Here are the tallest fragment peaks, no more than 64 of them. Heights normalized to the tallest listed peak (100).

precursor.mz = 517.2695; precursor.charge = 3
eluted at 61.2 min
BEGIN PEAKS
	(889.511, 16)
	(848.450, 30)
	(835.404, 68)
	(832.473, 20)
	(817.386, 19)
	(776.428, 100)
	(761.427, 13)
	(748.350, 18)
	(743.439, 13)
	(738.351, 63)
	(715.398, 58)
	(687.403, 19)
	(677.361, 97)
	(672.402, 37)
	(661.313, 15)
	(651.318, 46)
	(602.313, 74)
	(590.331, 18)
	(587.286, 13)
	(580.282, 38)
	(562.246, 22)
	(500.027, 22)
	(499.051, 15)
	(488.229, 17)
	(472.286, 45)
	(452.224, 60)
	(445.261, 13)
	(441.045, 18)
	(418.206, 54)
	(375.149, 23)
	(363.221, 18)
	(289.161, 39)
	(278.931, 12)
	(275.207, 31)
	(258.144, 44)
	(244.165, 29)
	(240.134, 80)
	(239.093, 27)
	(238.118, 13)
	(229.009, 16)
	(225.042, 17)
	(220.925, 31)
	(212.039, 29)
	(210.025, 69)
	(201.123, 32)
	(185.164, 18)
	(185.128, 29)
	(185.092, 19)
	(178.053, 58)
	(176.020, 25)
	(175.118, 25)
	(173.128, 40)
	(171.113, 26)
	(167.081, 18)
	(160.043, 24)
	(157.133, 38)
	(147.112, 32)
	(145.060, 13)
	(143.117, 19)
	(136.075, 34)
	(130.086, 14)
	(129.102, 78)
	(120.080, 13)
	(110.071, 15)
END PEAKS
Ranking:
- KVTGTDIPSAQYGGR: 0.99
Modifications: none; Molecular formula: C66H108N20O23; Error: -1.9 ppm; Bond coverage: 8 of 14; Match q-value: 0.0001; Measured neutral mass: 1548.787 Da; Order not shown by the fragments: K1-D6
Labelled peaks:
BEGIN PEAKS
	(889.511, 16) "?"
	(848.450, 30) "?"
	(835.404, 68) "y8"
	(832.473, 20) "?"
	(817.386, 19) "y8-H2O"
	(776.428, 100) "?"
	(761.427, 13) "?"
	(748.350, 18) "?"
	(743.439, 13) "?"
	(738.351, 63) "y7"
	(715.398, 58) "b7"
	(687.403, 19) "a7"
	(677.361, 97) "?"
	(672.402, 37) "?"
	(661.313, 15) "?"
	(651.318, 46) "y6"
	(602.313, 74) "b6"
	(590.331, 18) "?"
	(587.286, 13) "?"
	(580.282, 38) "y5"
	(562.246, 22) "?"
	(500.027, 22) "?"
	(499.051, 15) "?"
	(488.229, 17) "?"
	(472.286, 45) "?"
	(452.224, 60) "y4"
	(445.261, 13) "?"
	(441.045, 18) "?"
	(418.206, 54) "y8 2+"
	(375.149, 23) "internal TGTD"
	(363.221, 18) "?"
	(289.161, 39) "y3"
	(278.931, 12) "?"
	(275.207, 31) "?"
	(258.144, 44) "internal VTG"
	(244.165, 29) "?"
	(240.134, 80) "internal VTG-H2O"
	(239.093, 27) "?"
	(238.118, 13) "?"
	(229.009, 16) "?"
	(225.042, 17) "?"
	(220.925, 31) "?"
	(212.039, 29) "?"
	(210.025, 69) "?"
	(201.123, 32) "?"
	(185.164, 18) "?"
	(185.128, 29) "?"
	(185.092, 19) "?"
	(178.053, 58) "?"
	(176.020, 25) "?"
	(175.118, 25) "y1"
	(173.128, 40) "?"
	(171.113, 26) "?"
	(167.081, 18) "?"
	(160.043, 24) "?"
	(157.133, 38) "?"
	(147.112, 32) "?"
	(145.060, 13) "?"
	(143.117, 19) "?"
	(136.075, 34) "immonium Y"
	(130.086, 14) "?"
	(129.102, 78) "?"
	(120.080, 13) "?"
	(110.071, 15) "?"
END PEAKS

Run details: Derived from Drosophila melanogaster. Experimental condition: material: whole adult flies; extract: anti-GFP immunoprecipitate. The digest was prepared with trypsin. The instrument used was Q Exactive.